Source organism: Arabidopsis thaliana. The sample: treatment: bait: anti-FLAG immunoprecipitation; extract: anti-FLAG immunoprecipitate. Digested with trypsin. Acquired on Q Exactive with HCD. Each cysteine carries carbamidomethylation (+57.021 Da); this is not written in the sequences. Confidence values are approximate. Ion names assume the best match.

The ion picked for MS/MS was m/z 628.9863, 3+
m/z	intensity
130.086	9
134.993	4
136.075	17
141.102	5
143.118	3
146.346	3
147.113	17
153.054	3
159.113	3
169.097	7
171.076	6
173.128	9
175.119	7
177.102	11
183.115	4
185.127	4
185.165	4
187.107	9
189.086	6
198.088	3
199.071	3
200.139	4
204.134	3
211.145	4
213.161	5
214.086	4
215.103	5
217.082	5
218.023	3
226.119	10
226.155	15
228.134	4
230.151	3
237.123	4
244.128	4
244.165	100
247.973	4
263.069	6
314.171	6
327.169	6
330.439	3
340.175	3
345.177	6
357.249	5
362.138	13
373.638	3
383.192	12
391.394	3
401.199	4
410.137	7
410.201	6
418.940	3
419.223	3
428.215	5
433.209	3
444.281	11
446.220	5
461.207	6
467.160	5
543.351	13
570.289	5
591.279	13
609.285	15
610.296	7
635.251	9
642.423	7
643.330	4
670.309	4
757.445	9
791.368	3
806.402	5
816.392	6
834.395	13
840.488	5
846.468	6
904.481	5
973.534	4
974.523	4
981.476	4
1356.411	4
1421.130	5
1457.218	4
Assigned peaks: 147.113 [y(1)]; 244.165 [y(2)]; 357.249 [y(3)]; 444.281 [y(4)]; 543.351 [y(5)]; 642.423 [y(6)]; 757.445 [y(7)]; 904.481 [y(8)]; 217.082 [b(2)]; 345.177 [b(3)]; 446.220 [b(4)]; 609.285 [b(5)]; 834.395 [b(8)]; 981.476 [b(9)]; 130.086 [y(1)-NH3]; 226.155 [y(2)-H2O]; 840.488 [y(8)-CH4SO]; 199.071 [b(2)-H2O]; 327.169 [b(3)-H2O]; 428.215 [b(4)-H2O]; 215.103 [b(4)-NH3^2]; 591.279 [b(5)-H2O]; 816.392 [b(8)-H2O]; 189.086 [a(2)]; 806.402 [a(8)]; 141.102 [int PA-CO]; 159.113 [int VS-CO]; 169.097 [int PA]; 187.107 [int VS]; 211.145 [int IP]; 226.119 [int PAG]; 230.151 [int KT]; 244.128 [int DK]; 263.069 [int M[+15.9949]D]; 314.171 [int DVV]; 362.138 [int M[+15.9949]DV]; 410.137 [int FM[+15.9949]D]; 433.209 [int TYPA]; 461.207 [int M[+15.9949]DVV]; 467.160 [int GFM[+15.9949]D]; 635.251 [int PAGFM[+15.9949]D]; 136.075 [immonium Y]
Shortlist:
- TDKTYPAGFM[+15.9949]DVVSIPK - 99%
Formula: C85H133N19O27S
Precursor error: +1.7 ppm
Intensity explained: 69%
Bond coverage: 13 of 16
Order not shown by the fragments: T1-D2, P6-G8